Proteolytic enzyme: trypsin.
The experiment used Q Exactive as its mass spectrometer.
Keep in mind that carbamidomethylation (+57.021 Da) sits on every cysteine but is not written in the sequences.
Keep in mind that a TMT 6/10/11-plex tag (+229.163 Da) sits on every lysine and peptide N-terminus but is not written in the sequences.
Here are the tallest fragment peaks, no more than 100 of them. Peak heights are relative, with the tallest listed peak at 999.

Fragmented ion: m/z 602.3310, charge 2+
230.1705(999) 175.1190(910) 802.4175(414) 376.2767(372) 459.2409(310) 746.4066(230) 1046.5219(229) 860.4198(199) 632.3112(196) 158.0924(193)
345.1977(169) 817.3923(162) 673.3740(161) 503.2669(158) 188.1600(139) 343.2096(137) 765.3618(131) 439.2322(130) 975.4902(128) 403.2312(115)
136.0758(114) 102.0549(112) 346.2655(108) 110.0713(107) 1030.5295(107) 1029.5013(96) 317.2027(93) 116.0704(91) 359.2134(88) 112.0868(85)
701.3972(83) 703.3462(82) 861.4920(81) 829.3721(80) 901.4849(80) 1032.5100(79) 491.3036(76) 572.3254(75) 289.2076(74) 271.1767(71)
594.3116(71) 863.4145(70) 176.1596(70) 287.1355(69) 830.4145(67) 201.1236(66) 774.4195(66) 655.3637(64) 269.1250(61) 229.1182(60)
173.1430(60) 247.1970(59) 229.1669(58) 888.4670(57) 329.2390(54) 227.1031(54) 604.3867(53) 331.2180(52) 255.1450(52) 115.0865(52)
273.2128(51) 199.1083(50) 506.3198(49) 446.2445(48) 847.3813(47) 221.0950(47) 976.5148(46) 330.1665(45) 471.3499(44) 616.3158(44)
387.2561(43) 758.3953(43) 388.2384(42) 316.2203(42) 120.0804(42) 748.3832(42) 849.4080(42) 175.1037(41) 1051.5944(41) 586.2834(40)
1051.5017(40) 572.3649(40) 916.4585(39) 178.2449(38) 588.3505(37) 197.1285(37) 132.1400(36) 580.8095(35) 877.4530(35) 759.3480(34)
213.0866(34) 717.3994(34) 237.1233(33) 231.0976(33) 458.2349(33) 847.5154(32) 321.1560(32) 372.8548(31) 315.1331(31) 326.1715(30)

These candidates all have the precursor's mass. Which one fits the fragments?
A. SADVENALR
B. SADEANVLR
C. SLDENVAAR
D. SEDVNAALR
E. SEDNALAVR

SADEANVLR, listed as B.

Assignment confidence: 0.99
Peaks accounted for: 230.1705 tag ion; 175.1190 y_1; 632.3112 b_4; 158.0924 y_1-NH3; 817.3923 b_6; 503.2669 b_3; 102.0549 Imm-E; 317.2027 b_1; 112.0868 Imm-R-NH3; 701.3972 y_6; 703.3462 b_5; 289.2076 a_1; 271.1767 y_2-NH3; 888.4670 a_7; 388.2384 b_2; 916.4585 b_7; 315.1331 int. EAN